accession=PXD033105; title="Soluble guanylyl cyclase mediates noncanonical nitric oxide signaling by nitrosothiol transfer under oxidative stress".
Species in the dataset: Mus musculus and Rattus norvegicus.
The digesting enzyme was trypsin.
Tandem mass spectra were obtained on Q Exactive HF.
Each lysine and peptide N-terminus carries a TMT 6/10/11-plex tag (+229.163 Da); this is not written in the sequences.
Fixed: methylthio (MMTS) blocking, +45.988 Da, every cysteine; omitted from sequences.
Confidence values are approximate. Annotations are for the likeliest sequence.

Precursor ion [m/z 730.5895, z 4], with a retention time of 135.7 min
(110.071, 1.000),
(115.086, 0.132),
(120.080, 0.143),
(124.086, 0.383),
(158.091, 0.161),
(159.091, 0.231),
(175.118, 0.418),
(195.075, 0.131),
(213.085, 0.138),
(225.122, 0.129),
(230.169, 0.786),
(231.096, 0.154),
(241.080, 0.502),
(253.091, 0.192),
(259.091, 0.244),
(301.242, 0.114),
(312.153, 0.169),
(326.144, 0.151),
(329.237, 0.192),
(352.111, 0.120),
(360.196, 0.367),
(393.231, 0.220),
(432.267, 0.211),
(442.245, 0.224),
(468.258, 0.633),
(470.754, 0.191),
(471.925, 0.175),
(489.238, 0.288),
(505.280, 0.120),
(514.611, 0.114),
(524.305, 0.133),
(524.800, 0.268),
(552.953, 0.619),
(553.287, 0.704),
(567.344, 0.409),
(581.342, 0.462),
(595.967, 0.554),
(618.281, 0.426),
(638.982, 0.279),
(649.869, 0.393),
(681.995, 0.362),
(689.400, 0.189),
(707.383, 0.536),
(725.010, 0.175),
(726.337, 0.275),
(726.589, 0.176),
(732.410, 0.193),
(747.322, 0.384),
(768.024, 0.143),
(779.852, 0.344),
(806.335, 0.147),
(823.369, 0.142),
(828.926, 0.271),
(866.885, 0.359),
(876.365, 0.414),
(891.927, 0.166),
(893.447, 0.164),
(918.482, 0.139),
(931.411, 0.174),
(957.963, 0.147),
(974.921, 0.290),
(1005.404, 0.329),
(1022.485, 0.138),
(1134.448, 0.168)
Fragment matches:
- y1 +R, 175.12
- y3 +GQ, 360.20
- y4 +E, 489.24
- y5 +E, 618.28
- y6 +E, 747.32
- y7 +E, 876.37
- y8 +E, 1005.40
- y9 +E, 1134.45
- b1 +V, 329.24
- b6 2+, 468.26
- b7 2+ +L, 524.80
- b8 2+ +I, 581.34
- b9 2+ +H, 649.87
- b10 2+ +D, 707.38
- b10 3+, 471.93
- b11 3+ +Q, 514.61
- b12 2+ +D, 828.93
- b12 3+, 552.95
- b13 2+ +E, 893.45
- b13 3+, 595.97
- b14 2+ +E, 957.96
- b14 3+, 638.98
- b15 2+ +E, 1022.49
- b15 3+, 682.00
- b16 3+ +E, 725.01
- b17 3+ +E, 768.02
- y1-NH3, 158.09
- b6-NH3, 918.48
- a1, 301.24
- p-NH3 4+, 726.34
- internal EE-CO, 231.10
- internal EE-H2O, 241.08
- internal HD, 253.09
- internal EE, 259.09
- H immonium, 110.07
- F immonium, 120.08
- whole tag, 230.17
- b12 3+ M+1, 553.29
- p-NH3 4+ M+1, 726.59
Ranking:
1. VTSFRDLIHDQDEEEEEEEGQR	0.99
Mods: only the fixed ones
Theoretical neutral mass: 2918.3369 Da
Mass error: -2.7 ppm
Matched intensity: 72%
Bonds covered: 16 of 21
Observed mass: 2918.329 Da